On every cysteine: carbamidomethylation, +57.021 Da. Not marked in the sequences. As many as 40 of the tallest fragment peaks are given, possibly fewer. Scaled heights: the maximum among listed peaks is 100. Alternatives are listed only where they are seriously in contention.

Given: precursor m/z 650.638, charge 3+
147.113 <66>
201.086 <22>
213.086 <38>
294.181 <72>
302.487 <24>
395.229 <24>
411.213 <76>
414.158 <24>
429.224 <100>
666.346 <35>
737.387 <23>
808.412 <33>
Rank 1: KYHPDSNQGDAAAEATFK
Estimated confidence: 90%
Calculated mass: 1948.8915 Da | Neutral mass: 1948.892 Da | Order not shown by the fragments: K1-H3, P4-D10, A13-A15
Explained peaks:
y1+	147.113
internal AE	201.086
internal PD	213.086
y2+	294.181
y3+	395.229
b3-H2O+	411.213
b3+	429.224
y6+	666.346
y7+	737.387
y8+	808.412

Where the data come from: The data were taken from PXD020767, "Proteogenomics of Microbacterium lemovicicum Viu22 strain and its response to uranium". Organism(s): Microbacterium sp. LEw-1055. Sample conditions: strain: Viu22. The peptides result from digestion with trypsin. For these measurements the instrument was Q Exactive HF.